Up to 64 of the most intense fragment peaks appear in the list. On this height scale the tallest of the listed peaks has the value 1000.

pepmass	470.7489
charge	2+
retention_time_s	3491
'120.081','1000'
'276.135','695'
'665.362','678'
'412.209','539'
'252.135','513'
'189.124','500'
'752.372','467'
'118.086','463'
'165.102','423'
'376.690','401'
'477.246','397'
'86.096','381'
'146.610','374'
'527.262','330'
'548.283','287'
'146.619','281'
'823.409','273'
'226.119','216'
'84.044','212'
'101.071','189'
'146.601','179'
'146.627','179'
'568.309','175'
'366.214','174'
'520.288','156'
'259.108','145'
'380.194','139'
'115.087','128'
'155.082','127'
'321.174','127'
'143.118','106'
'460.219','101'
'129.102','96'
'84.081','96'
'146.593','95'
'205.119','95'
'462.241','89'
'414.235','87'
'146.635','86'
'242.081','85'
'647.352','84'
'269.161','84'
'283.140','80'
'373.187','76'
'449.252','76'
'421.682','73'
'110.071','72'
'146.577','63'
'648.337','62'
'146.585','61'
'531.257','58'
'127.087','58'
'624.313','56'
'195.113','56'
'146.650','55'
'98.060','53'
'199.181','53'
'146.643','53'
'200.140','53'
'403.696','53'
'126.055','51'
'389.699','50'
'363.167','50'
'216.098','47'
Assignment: FQPPGPQAV
Conf.: secure
Other candidates: n/a
Elemental formula: C44H65N11O12
Error: +1.9 ppm
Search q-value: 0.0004
Species: Homo sapiens
Observed mass: 939.483 Da
Order taken from the database: F1-Q2, P4-G5
Assigned peaks: 120.081: imm F, 276.135: b2, 665.362: y7, 252.135: internal PPG, 189.124: y2, 752.372: b7, 118.086: y1, 477.246: internal PPGPQ, 527.262: b5, 548.283: internal PPGPQA, 823.409: b8, 226.119: internal QP, 84.044: imm Q-NH3, 101.071: imm Q, 568.309: y6, 259.108: b2-NH3, 380.194: internal QPPG, 155.082: internal PG, 414.235: y4, 283.140: internal GPQ, 373.187: b3, 648.337: y7-NH3, 127.087: internal PG-CO, 624.313: b6, 195.113: internal PP

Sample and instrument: Sample source (organism): Homo sapiens. Recorded for this sample: run type: fraction series; strain: SK-N-MC expressing HLA-A*02:01; material: cells; health: Ewing sarcoma; treatment: interferon gamma; dose: 100 IU/mL; time: 24 h; extract: HLA class I peptides (bb7.2 immunoprecipitation); fraction: 4. Measurement was carried out with no protease digestion. The fragmentation method was HCD, and the measurements were made on Orbitrap Fusion.